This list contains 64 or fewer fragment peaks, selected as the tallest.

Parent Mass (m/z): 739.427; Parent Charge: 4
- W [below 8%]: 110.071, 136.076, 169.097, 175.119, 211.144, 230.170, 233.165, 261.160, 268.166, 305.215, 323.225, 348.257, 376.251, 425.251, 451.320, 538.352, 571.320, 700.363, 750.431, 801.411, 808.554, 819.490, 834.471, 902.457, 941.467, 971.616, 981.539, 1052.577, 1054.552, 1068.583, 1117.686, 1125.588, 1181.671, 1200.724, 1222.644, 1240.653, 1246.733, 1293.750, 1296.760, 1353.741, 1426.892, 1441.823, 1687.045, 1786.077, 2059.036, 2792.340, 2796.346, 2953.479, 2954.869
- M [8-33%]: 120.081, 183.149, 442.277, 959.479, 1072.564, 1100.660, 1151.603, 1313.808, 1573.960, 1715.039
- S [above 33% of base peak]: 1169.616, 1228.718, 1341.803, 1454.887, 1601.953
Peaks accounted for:
  175.119 y1 +R
  442.277 y4 +PLG
  571.320 y5 +E
  700.363 y6 +E
  801.411 y7 +T
  902.457 y8 +T
  959.479 y9 +G
  1072.564 y10 +L
  1169.616 y11 +P
  1240.653 y12 +A
  1353.741 y13 +L
  376.251 b1 +(+304.21)-A
  808.554 b2 +K(+304.21)
  971.616 b3 +Y
  1100.660 b4 +E
  1228.718 b5 +Q
  1341.803 b6 +L
  1454.887 b7 +L
  1601.953 b8 +F
  1715.039 b9 +L
  1786.077 b10 +A
  425.251 y4-NH3
  941.467 y9-H2O
  1054.552 y10-H2O
  1151.603 y11-H2O
  1222.644 y12-H2O
  348.257 a1
  1200.724 a5
  1313.808 a6
  1426.892 a7
  1573.960 a8
  1687.045 a9
  169.097 int AP
  183.149 int PL-CO
  211.144 int PL
  233.165 int LF-CO
  261.160 int LF
  268.166 int PLG
  120.081 immonium F
  136.076 immonium Y
  305.215 tag ion
Suggested sequence: (+304.21)-AK(+304.21)YEQLLFLAPLGTTEEPLGR, 99%
Mods: a TMTpro tag on the N-terminus and a TMTpro tag on K2
Elemental formula: C124[13C]14H222N28[15N]4O38
Bonds covered: 18 of 20
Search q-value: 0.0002
Protein: Arf-GAP with GTPase, ANK repeat and PH domain-containing protein 2 (Agap2, Q8CGU4)
Position in protein: 1030-1050
Protein's organism: Rattus norvegicus
Order taken from the database: P18-G20

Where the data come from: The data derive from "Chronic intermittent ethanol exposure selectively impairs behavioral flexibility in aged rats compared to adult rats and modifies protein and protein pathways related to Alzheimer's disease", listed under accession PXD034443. organism=Rattus norvegicus. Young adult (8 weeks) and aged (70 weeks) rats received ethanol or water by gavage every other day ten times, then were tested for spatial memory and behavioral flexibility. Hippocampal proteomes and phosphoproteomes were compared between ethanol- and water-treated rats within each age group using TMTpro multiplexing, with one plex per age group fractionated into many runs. Sample details: material: hippocampus; time: aged (70 weeks old at start); tmt mix: ethanol gavage and water gavage rats; fraction: 14. Digestion of the proteins employed trypsin. Analysis was carried out on Q Exactive HF.